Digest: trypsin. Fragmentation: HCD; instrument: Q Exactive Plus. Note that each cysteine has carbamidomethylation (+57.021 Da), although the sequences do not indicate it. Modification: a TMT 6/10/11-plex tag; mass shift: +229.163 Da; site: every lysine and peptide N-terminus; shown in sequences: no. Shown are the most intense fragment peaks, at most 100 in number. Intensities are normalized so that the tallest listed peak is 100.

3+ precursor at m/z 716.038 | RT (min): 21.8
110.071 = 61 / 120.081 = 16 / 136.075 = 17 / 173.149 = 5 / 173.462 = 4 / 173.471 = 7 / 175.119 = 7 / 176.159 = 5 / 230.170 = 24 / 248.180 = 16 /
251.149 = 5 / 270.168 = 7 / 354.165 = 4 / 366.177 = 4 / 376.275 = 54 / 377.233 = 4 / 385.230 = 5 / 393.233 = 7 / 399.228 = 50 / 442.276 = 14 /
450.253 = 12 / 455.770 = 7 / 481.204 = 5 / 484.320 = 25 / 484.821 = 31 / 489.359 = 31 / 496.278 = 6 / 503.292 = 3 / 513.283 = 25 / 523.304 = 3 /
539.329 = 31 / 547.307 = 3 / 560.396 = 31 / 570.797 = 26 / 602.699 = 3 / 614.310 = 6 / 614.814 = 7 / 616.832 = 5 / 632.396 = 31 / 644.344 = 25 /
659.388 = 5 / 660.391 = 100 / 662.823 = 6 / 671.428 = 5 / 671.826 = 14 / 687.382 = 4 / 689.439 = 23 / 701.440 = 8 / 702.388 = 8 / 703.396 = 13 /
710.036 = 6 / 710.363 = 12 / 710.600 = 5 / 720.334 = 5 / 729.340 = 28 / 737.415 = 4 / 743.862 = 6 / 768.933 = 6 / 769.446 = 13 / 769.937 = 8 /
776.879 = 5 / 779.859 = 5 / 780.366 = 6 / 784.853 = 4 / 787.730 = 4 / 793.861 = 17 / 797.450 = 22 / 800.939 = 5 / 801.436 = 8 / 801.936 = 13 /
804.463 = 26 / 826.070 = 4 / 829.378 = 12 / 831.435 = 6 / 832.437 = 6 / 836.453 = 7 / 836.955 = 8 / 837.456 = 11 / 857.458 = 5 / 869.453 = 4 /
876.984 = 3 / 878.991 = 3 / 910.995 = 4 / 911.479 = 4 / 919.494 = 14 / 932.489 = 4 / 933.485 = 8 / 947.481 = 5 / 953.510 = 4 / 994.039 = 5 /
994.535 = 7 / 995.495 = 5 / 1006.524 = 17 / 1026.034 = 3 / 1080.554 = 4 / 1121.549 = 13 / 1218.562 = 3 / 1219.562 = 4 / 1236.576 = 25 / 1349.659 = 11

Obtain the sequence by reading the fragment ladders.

The precursor has m/z 716.038 and charge 3+, which gives a neutral mass of 2145.092 Da.

The y series goes from the C-terminus, and its starting value is water plus a proton (19.018):
y1 376.275: +357.257 = K(+229.16)
y2 489.359: +113.084 = L/I
y3 560.396: +71.037 = A
y4 689.439: +129.043 = E
y5 804.463: +115.024 = D
y6 919.494: +115.031 = D
y7 1006.524: +87.030 = S
y8 1121.549: +115.025 = D
y9 1236.576: +115.027 = D
y10 1349.659: +113.083 = L/I
Remaining mass between the last y ion and MH+: 796.44 = a gap (residues unknown)

b ladder, read from the N-terminal end, beginning with a proton (1.007):
b1 393.233: +392.226 = Y with the terminal +229.16
b2 450.253: +57.020 = G
b3 547.307: +97.054 = P
b4 660.391: +113.084 = L/I
b5 797.450: +137.059 = H

The matched peptide is YGPIHLDDSDDEAIK, calculated mass 2145.100 Da. The masses do not tell L from I, so that choice is not read from the ladders.

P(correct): 99%
Ion assignments: 110.07 is Imm-H, 136.08 is Imm-Y, 230.17 is cleaved tag, 251.15 is IH internal, 366.18 is HLD internal, 376.28 is y1, 393.23 is b1, 399.23 is b5^2, 450.25 is b2, 455.77 is b6^2, 481.20 is HLDD internal, 489.36 is y2, 513.28 is b7^2, 547.31 is b3, 560.40 is y3, 570.80 is b8^2, 614.31 is b9^2, 614.81 is b9^2+i, 632.40 is a4, 660.39 is b4, 662.82 is b10-H2O^2, 671.43 is y4-H2O, 671.83 is b10^2, 689.44 is y4, 710.04 is p-H2O^3, 710.36 is p-NH3^3, 720.33 is b11-H2O^2, 729.34 is b11^2, 743.86 is y11^2, 784.85 is b12-H2O^2, 793.86 is b12^2, 797.45 is b5, 804.46 is y5, 829.38 is b13^2, 919.49 is y6, 1006.52 is y7, 1121.55 is y8, 1218.56 is y9-H2O, 1219.56 is y9-H2O+i, 1236.58 is y9, 1349.66 is y10